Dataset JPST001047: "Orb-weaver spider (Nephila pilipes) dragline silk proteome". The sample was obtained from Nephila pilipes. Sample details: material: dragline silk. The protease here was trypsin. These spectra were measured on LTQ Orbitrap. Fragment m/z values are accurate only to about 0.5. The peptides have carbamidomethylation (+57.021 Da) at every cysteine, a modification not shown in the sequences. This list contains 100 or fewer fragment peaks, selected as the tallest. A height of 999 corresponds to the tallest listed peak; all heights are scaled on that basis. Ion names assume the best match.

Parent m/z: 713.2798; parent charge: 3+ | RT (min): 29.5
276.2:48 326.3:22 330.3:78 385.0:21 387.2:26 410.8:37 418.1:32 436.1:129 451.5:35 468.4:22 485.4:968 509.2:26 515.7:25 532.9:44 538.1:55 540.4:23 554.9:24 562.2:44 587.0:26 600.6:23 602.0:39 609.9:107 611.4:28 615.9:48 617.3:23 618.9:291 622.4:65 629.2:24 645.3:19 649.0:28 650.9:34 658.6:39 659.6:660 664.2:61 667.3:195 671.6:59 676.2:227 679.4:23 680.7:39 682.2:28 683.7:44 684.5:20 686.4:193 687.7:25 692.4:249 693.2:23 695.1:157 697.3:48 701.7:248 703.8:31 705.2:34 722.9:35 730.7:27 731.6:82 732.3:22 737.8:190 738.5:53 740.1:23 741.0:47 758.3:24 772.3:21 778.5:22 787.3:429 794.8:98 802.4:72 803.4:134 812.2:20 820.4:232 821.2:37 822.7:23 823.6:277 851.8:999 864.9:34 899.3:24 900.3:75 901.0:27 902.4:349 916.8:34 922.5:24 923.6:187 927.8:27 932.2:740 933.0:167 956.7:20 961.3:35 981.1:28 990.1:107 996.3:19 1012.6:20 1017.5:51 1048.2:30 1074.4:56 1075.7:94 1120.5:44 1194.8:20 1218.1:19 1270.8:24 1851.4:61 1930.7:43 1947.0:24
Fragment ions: 562.2 is y(4) | 787.3 is y(7) +GAP | 902.4 is y(8) +N[+0.9840] | 1017.5 is y(9) +N[+0.9840] | 509.2 is y(9)++ | 1074.4 is y(10) +G | 611.4 is y(11)++ +M[+15.9949] | 737.8 is y(13)++ +RP | 794.8 is y(14)++ +N | 823.6 is y(15)++ +G | 851.8 is y(16)++ +G | 932.2 is y(17)++ +C | 276.2 is b(2) +CD | 436.1 is b(3) +C | 664.2 is b(6) +GGN | 820.4 is b(7) +R | 410.8 is b(7)++ | 532.9 is b(9)++ +PM[+15.9949] | 618.9 is b(11)++ +GN[+0.9840] | 676.2 is b(12)++ +N[+0.9840] | 923.6 is y(17)-NH3++ | 418.1 is b(3)-H2O | 803.4 is b(7)-NH3 | 899.3 is b(8)-H2O | 609.9 is b(11)-H2O++ | 667.3 is b(12)-H2O++ | 659.6 is y(12)++ or y(5) | 731.6 is b(14)-H2O++ or b(14)-NH3++ | 821.2 is b(7) isotope
Rank 1: CDCGGNRPM[+15.9949]GN[+0.9840]N[+0.9840]GAPCNIR (85%); or CDCGGNRP[+15.9949]MGN[+0.9840]N[+0.9840]GAPCNIR (10%)
Elemental formula: C79H128N30O32S4
Precursor mass error: -0.8 ppm
Source protein: Spider venom protein (NPIL_327901, A0A8X6UKS0)
Location: 101-119
Neutral mass: 2136.818 Da
Order taken from the database: C1-D2, G13-P15, C16-R19